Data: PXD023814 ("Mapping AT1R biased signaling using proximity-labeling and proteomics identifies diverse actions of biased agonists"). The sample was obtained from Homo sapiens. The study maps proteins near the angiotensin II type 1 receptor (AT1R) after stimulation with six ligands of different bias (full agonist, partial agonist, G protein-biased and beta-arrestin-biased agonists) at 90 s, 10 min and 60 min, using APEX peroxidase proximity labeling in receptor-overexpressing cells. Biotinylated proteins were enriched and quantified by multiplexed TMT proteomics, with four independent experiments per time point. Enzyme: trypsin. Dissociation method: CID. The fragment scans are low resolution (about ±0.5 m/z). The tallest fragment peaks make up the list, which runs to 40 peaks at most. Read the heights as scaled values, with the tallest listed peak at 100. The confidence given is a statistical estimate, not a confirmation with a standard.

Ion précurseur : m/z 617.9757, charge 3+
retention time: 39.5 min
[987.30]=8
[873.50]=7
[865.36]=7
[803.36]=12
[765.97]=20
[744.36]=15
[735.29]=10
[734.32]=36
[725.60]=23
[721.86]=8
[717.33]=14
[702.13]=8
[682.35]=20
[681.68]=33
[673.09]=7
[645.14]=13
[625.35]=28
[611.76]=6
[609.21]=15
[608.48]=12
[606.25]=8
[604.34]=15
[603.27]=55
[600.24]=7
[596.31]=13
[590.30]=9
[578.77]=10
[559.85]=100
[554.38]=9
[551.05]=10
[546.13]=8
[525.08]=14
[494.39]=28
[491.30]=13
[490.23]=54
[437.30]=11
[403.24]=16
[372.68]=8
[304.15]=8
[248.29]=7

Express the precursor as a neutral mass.
A neutral mass of 1850.905 Da follows from (m/z − 1.00728) × 3.

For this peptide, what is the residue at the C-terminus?
Arginine (R).

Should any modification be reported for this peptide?
Yes. Modification(s): a TMT 6/10/11-plex tag on the N-terminus.

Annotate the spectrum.
304.15 -> y2 +ER, 403.24 -> y3 +V, 490.23 -> y4 +S, 603.27 -> y5 +I, 734.32 -> y6 +M, 865.36 -> y7 +M, 744.36 -> b5, 372.68 -> b5^2+, 873.50 -> b6 +E, 437.30 -> b6^2+, 987.30 -> b7 +N, 494.39 -> b7^2+, 559.85 -> b8^2+ +M, 625.35 -> b9^2+ +M, 681.68 -> b10^2+ +I, 725.60 -> b11^2+ +S, 717.33 -> y6-NH3, 765.97 -> b12-H2O^2+, 491.30 -> y4 iso1, 735.29 -> y6 iso1

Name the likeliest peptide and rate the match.
(tmt)-QSAEVENMMISVER, probability 99%

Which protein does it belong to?
ATP-binding cassette sub-family C member 4 (ABCC4, O15439), residues 999 to 1012.